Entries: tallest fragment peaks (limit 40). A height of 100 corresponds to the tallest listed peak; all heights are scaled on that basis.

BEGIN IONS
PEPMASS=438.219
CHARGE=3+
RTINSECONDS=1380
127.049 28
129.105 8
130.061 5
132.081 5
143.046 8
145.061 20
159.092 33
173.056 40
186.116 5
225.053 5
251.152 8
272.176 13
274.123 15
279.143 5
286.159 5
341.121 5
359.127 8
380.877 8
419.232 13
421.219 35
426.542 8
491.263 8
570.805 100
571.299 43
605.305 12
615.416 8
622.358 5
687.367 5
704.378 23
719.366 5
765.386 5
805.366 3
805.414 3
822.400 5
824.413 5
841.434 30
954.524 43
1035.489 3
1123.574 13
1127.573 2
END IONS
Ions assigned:
491.263,y4
605.305,y5
704.378,y6
841.434,y7
421.219,y7 2+
954.524,y8
570.805,y9 2+
173.056,b2
822.400,b7
824.413,y7-NH3
1123.574,y9-NH3
341.121,b3-H2O
805.366,b7-NH3
145.061,a2
251.152,int. IH
159.092,immonium W
Suggested sequence: GDWIHVNWTGK
ID confidence: high
Calculated monoisotopic mass: 1311.6360 Da; Stretches of unproven order: G1-D2, W8-K11

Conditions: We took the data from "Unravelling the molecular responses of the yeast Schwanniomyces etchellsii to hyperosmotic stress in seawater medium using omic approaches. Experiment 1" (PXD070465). Enzyme: trypsin. MS/MS acquired on TripleTOF 6600+.